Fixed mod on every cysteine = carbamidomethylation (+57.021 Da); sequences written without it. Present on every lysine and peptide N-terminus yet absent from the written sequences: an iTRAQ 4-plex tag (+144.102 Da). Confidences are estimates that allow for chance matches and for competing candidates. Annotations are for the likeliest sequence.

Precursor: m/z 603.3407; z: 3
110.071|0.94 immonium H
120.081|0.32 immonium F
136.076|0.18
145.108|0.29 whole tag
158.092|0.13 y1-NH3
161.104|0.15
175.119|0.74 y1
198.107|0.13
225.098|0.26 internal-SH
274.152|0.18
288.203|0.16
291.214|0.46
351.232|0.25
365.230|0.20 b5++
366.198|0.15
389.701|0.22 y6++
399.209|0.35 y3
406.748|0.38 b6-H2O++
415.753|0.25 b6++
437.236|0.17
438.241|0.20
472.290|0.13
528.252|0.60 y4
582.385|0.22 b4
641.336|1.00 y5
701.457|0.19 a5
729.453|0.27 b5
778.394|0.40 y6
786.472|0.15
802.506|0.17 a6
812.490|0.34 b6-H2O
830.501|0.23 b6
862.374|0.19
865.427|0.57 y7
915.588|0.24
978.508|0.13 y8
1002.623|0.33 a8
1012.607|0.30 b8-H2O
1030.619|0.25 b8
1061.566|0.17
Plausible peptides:
1) RLPAFTLSHLESHR [high]
Chemical formula: C78[13C]3H130N25[15N]O21
Error: +1.5 ppm
Backbone bonds with an ion: 9 of 13
Taxon: Mus musculus
Measured neutral mass: 1807.000 Da

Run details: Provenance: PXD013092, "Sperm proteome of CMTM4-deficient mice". Origin (species): Mus musculus. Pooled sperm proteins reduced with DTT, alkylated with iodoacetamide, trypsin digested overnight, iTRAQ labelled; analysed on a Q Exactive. Sample conditions: material: sperm; itraq mix: Cmtm4 knockout and wild type. Digestion was done with trypsin. The mass spectrometer was Q Exactive.